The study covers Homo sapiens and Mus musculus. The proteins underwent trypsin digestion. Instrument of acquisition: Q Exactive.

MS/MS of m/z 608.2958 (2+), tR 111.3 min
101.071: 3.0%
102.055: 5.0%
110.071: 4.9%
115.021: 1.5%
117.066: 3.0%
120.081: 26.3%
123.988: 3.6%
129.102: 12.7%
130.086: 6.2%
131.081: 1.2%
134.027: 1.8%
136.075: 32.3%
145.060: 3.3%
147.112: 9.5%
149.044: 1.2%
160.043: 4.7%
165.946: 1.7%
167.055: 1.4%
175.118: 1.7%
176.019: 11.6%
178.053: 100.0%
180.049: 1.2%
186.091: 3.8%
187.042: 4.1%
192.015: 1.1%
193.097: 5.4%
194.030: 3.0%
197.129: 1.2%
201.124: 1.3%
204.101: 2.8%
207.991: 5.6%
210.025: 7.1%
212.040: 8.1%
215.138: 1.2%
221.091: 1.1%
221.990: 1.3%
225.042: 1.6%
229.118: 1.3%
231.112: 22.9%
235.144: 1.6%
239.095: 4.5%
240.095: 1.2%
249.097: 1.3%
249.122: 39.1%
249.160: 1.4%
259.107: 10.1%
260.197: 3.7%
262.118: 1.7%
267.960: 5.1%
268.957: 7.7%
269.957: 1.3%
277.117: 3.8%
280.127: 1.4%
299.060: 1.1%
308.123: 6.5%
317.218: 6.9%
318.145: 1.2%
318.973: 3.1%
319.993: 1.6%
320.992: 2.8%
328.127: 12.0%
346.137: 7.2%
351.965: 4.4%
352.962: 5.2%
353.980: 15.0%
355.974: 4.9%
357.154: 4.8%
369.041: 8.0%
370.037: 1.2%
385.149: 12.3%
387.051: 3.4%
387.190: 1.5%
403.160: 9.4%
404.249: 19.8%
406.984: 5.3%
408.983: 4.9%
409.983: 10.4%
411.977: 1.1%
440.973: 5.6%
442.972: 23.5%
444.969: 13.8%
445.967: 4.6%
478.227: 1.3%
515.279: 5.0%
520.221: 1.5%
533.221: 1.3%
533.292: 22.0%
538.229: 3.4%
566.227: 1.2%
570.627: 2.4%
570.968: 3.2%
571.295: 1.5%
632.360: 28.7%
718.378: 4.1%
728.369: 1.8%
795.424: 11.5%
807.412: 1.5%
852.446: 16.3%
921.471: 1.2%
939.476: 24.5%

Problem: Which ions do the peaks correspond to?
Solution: 147.112: y1 +K | 260.197: y2 +L | 317.218: y3 +G | 404.249: y4 +S | 533.292: y5 +E | 632.360: y6 +V | 795.424: y7 +Y | 852.446: y8 +G | 939.476: y9 +S | 277.117: b2 +EF | 129.102: y1-H2O | 130.086: y1-NH3 | 515.279: y5-H2O | 921.471: y9-H2O | 259.107: b2-H2O | 346.137: b3-H2O | 403.160: b4-H2O | 566.227: b5-H2O | 102.055: a1 | 249.122: a2 | 308.123: int(SGY) | 120.081: immonium F | 136.075: immonium Y

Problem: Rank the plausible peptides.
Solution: EFSGYVESGLK
Estimated probability: 99%

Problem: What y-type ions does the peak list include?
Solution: y1, y2, y3, y4, y5, y6, y7, y8 and y9.

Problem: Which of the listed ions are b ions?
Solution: b2.

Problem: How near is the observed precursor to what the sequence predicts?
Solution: We calculate m/z 608.2982, so the error is -4.0 ppm.